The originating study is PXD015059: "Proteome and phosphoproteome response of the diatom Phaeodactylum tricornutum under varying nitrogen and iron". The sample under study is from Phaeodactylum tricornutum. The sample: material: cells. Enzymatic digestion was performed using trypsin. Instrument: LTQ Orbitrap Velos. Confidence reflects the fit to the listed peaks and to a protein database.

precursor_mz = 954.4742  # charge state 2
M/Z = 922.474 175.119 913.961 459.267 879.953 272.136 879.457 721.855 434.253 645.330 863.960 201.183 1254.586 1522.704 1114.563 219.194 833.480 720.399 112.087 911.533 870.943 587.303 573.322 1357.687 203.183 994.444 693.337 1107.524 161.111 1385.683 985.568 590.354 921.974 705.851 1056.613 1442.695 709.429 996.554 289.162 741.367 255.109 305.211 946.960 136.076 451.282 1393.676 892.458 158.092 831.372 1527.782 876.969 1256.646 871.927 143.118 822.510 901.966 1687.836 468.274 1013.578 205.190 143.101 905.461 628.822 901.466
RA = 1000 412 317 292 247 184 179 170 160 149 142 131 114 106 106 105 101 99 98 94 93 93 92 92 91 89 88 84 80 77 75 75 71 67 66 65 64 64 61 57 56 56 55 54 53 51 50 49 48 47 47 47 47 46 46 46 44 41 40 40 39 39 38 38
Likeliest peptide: (+304.21)-ERFLYC(+57.02)M(+15.99)EGINR
ID confidence: confident
Mods: an iTRAQ 8-plex tag on the N-terminus, carbamidomethylation on C6 and oxidation on M7
Calculated monoisotopic mass: 1906.9336 Da
Precursor error: +0.1 ppm
Intensity explained: 51%
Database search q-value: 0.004
From protein: Ribulose bisphosphate carboxylase large chain (rbcL, Q9TK52)
Residues: 220-231
Residues the ladder does not order: F3-Y5, M7-E8, G9-I10
Fragment annotation: imm. R-NH3 = 112.087; imm. Y = 136.076; y1-NH3 = 158.092; y1 = 175.119; y2-NH3 = 272.136; y2 = 289.162; whole tag = 305.211; b1 = 434.253; y4 = 459.267; b2-NH3 = 573.322; b6++ = 587.303; b2 = 590.354; a3 = 709.429; b3-NH3 = 720.399; y7-CH4SO = 831.372; b4-NH3 = 833.480; parent-CH4SO++ = 922.474; y8-CH4SO = 994.444; b5-NH3 = 996.554; b5 = 1013.578; y9-CH4SO = 1107.524; y10-CH4SO = 1254.586; b7-CH4SO = 1256.646; b8-CH4SO = 1385.683; b9-CH4SO = 1442.695